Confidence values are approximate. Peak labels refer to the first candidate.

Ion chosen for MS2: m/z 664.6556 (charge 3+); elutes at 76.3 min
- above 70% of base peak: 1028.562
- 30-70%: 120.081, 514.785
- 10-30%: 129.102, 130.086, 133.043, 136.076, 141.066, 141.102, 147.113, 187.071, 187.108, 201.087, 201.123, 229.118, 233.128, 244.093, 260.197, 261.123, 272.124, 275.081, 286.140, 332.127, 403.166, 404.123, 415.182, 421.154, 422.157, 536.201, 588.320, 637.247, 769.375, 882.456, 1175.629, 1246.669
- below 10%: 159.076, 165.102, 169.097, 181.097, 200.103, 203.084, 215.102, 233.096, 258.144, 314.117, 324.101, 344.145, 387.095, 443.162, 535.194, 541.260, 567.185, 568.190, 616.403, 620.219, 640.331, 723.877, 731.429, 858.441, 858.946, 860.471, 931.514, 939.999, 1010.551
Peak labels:
y1 +K: 147.113
y2 +L: 260.197
y5 +KVE: 616.403
y6 +D: 731.429
y7 +E: 860.471
y8 +A: 931.514
y9 +P: 1028.562
y9++: 514.785
y10 +F: 1175.629
y10++: 588.320
y11 +A: 1246.669
y13++ +AE: 723.877
b2 +AD: 187.071
b3 +V: 286.140
b4 +E: 415.182
y1-H2O: 129.102
y1-NH3: 130.086
y9-H2O: 1010.551
a2: 159.076
a3: 258.144
PA-CO internal: 141.102
PA internal: 169.097
DV-CO internal: 187.108
AE internal: 201.087
VE-CO internal: 201.123
MA internal: 203.084
DV internal: 215.102
VE internal: 229.118
AEA internal: 272.124
EMA-H2O internal: 314.117
EMA internal: 332.127
DVE internal: 344.145
MAEA internal: 403.166
PAEDK internal: 541.260
PAEDKV internal: 640.331
imm(F): 120.081
Candidate sequences:
1. ADVEMAEAFPAEDKVELK	0.90
PTMs: none; Theoretical neutral mass: 1990.9558 Da; Bonds covered: 13 of 17; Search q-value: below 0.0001; From protein: Uncharacterized protein LOC113501910 isoform X1 (LOC113501910, A0A7E5WED3); Position in protein: 174-191; Measured neutral mass: 1990.945 Da; Residues whose order the peaks leave open: A1-D2, A6-E7, K14-E16

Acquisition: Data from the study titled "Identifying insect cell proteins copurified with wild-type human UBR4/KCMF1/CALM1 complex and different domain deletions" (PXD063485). The specimen is from Trichoplusia ni. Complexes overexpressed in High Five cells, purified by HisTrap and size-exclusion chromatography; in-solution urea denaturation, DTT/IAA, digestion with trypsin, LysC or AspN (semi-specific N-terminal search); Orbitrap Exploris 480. The sample: strain: High Five cells; material: purified recombinant human UBR4/KCMF1/CALM1 complex with copurified insect proteins; extract: HisTrap affinity and size-exclusion purification. The proteins had been digested by trypsin. Precursors were fragmented using HCD; instrument: Orbitrap Exploris 480.